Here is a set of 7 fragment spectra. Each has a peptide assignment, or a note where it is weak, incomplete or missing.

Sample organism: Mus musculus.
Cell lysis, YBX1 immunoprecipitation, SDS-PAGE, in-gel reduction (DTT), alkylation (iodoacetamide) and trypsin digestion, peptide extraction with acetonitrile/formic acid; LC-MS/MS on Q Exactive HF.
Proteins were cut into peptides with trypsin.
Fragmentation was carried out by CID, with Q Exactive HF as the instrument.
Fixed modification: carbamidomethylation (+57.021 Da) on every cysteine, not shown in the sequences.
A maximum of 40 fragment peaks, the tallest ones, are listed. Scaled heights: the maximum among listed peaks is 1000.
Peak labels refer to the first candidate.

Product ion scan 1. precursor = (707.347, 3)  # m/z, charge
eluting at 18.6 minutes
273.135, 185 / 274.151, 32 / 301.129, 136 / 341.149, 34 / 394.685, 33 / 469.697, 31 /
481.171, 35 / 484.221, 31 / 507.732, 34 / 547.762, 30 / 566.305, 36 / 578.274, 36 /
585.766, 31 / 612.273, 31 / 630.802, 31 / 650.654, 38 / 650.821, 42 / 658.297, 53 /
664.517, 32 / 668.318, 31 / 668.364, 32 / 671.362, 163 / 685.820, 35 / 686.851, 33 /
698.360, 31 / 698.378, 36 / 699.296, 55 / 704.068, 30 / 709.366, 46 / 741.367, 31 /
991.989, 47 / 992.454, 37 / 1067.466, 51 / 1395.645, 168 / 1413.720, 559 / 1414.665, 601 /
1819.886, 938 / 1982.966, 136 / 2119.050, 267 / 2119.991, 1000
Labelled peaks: 671.362: y5; 1819.886: y16; 1982.966: y17 +Y; 991.989: y17++; 301.129: b2 +HY; 341.149: b6-NH3++; 273.135: a2
Best match: HYPVNSITFSSTDPQDRR
P(correct): 60%

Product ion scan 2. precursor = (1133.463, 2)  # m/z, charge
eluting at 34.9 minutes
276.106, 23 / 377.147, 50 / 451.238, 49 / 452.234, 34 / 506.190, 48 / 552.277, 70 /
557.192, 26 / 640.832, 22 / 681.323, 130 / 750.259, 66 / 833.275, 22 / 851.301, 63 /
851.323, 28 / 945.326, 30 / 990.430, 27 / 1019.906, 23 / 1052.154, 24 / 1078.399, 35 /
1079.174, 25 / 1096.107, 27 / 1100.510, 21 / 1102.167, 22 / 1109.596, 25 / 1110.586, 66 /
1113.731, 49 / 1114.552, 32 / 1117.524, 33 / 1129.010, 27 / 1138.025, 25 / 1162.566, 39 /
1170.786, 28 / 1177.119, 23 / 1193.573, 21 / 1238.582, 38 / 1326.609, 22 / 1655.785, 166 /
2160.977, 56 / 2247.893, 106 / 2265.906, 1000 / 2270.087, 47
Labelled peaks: 552.277: y4; 681.323: y5 +E; 377.147: b3 +DNF; 506.190: b4 +E; 750.259: b6 +DE; 851.301: b7 +T; 2265.906: precursor
Best match: DNFEDETEDDDLFETEFR
P(correct): 90%

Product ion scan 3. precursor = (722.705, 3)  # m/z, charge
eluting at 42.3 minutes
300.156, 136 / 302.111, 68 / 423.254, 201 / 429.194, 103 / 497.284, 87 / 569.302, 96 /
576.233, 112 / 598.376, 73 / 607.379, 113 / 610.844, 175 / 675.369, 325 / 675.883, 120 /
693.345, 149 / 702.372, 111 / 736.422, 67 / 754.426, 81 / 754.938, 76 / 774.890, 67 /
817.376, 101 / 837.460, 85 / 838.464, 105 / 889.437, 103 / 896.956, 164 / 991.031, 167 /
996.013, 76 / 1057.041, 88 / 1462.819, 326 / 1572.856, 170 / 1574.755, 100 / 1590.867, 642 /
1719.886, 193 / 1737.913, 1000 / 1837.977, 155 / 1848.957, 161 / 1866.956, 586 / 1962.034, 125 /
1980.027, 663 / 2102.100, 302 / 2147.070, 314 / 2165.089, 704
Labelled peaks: 423.254: y3 +YLK; 607.379: y5 +LA; 736.422: y6 +E; 497.284: y8++ +KE; 610.844: y10++ +NL; 675.369: y11++ +E; 1462.819: y12 +I; 1590.867: y13 +Q; 1737.913: y14 +M[Oxidation]; 1866.956: y15 +E; 1980.027: y16 +L; 300.156: b3 +ADL; 429.194: b4 +E; 576.233: b5 +M[Oxidation]; 817.376: b7 +QI; 1572.856: y13-H2O; 1719.886: y14-H2O; 1848.957: y15-H2O; 1962.034: y16-H2O
Best match: ADLEM[Oxidation]QIENLKEELAYLK
P(correct): 99%

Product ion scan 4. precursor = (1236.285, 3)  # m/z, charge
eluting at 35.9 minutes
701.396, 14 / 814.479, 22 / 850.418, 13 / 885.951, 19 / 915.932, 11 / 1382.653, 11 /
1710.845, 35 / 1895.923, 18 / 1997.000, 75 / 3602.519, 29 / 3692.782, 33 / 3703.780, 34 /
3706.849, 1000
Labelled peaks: 701.396: y6; 814.479: y7 +I; 1710.845: y14; 1997.000: b18
Best match: VTQHLGIVGECNVQYALNPESEQYYIIEVNAR
P(correct): 60%

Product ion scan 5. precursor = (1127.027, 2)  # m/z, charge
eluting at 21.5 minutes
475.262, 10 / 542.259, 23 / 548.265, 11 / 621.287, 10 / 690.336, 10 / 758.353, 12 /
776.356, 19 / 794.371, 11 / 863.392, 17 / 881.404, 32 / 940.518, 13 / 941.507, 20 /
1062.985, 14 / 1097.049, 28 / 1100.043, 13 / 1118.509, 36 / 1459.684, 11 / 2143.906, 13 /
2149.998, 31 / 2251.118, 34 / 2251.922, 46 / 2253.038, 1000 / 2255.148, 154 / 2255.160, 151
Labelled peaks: 548.265: y5; 690.336: y7 +AA; 1459.684: y18; 1062.985: y25++; 794.371: b9; 881.404: b10 +S; 542.259: b7-H2O; 776.356: b9-H2O; 863.392: b10-H2O; 1118.509: precursor-NH3++; 2253.038: precursor
Best match: GAASSSVSFSPGGGSGGAAAAAAAACR
P(correct): 60%

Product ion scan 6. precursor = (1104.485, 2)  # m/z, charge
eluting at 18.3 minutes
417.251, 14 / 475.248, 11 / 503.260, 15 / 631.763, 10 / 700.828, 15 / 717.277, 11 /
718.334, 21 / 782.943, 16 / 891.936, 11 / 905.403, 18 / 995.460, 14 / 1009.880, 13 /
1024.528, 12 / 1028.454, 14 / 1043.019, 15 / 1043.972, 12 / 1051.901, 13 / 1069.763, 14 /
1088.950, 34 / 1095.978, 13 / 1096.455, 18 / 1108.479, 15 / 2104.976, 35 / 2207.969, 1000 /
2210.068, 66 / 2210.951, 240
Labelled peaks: 718.334: b6; 1095.978: precursor-NH3++; 2207.969: precursor
Best match: LPEYSQAAEEEEDQETPSR
P(correct): 60%

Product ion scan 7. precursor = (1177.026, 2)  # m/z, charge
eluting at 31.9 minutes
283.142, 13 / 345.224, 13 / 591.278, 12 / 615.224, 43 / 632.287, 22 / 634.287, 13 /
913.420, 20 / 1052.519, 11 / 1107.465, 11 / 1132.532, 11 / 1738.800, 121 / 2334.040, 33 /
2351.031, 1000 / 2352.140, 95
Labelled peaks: 345.224: y3 +GLR; 1738.800: y15; 913.420: y16++ +S; 615.224: b5
Best match: GCFYSPPYLDDYGETDQGLR
P(correct): 60%